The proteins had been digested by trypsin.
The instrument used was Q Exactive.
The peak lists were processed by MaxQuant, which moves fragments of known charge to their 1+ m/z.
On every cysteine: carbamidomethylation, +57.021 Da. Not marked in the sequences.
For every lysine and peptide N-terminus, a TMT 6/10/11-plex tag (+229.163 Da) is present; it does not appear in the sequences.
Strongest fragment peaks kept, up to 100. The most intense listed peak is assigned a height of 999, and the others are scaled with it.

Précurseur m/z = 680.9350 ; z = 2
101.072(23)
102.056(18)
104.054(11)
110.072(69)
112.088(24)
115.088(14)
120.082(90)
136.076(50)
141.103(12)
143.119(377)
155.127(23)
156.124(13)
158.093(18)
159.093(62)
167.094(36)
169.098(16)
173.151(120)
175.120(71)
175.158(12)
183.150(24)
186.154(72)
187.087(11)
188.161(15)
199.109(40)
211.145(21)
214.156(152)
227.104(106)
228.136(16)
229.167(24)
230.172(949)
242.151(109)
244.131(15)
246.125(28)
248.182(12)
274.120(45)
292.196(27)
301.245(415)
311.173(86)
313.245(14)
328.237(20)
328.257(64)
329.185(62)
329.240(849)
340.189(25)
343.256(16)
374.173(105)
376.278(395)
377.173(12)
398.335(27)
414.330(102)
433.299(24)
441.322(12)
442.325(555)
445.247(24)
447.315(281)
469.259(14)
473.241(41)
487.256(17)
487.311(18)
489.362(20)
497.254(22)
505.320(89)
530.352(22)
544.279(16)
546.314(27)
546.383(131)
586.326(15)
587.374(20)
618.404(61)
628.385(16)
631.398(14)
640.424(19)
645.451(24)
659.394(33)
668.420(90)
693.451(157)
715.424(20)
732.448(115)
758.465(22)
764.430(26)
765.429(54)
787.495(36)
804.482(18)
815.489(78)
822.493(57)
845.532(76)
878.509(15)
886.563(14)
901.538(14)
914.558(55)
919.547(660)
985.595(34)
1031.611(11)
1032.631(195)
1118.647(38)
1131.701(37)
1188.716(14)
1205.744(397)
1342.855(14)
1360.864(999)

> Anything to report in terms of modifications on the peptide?
No, none to report.

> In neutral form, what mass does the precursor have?
1359.855 Da, from (m/z − 1.00728) × 2.

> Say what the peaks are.
- y1 +K, 376.278
- y2 +A, 447.315
- y3 +V, 546.383
- y4 +F, 693.451
- y5 +E, 822.493
- y6 +P, 919.547
- y7 +L, 1032.631
- b1 +V, 329.240
- b2 +L, 442.325
- b4 +PE, 668.420
- b5 +F, 815.489
- b6 +V, 914.558
- b7 +A, 985.595
- y5-18, 804.482
- y6-18, 901.538
- a1, 301.245
- a2, 414.330
- a4, 640.424
- a5, 787.495
- a6, 886.563
- precursor, 1360.864
- int. LP-28, 183.150
- int. PE-28, 199.109
- int. LP, 211.145
- int. PE, 227.104
- int. LPE, 340.189
- int. PEF, 374.173
- int. PEFV, 473.241
- int. LPEF, 487.256
- int. PEFVA, 544.279
- imm E, 102.056
- imm F, 120.082
- tag ion, 230.172

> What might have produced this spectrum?
VLPEFVAK (0.99)